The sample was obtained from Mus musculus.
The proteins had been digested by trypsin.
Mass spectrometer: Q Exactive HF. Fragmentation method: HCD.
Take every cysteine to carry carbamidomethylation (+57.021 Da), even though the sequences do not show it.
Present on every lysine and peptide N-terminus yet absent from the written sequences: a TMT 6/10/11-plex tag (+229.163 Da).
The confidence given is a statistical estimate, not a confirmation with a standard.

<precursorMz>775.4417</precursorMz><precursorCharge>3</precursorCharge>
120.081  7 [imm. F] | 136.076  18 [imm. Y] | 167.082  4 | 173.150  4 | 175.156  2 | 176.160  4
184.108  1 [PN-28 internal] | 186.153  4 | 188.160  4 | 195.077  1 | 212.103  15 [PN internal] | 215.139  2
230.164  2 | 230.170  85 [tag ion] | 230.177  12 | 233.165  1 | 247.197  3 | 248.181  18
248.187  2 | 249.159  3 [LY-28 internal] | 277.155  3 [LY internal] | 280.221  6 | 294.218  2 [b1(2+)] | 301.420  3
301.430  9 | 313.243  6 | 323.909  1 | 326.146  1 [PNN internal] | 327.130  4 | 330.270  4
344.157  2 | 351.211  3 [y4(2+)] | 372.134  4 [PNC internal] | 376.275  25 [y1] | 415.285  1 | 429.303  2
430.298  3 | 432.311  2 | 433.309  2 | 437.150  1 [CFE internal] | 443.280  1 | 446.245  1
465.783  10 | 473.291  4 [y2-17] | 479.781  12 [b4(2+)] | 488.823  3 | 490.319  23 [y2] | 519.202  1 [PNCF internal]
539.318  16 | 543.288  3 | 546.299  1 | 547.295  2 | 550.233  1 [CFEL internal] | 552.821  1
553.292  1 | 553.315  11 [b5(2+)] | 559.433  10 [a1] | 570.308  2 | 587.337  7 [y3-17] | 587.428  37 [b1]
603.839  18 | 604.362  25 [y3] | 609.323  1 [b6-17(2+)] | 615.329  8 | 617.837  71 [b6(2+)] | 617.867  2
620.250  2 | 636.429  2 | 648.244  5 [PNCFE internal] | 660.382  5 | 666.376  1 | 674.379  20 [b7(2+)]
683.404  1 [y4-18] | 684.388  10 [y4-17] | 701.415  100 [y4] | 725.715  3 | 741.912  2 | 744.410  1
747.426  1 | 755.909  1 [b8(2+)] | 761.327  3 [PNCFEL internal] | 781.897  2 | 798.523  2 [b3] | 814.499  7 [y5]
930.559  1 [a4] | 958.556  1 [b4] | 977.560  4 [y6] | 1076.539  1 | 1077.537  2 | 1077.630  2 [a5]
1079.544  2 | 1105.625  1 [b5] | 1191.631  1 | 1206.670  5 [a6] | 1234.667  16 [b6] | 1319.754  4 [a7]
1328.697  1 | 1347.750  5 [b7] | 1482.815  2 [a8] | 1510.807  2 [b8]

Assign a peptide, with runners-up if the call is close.
KPNCFELYIPNNK, 0.99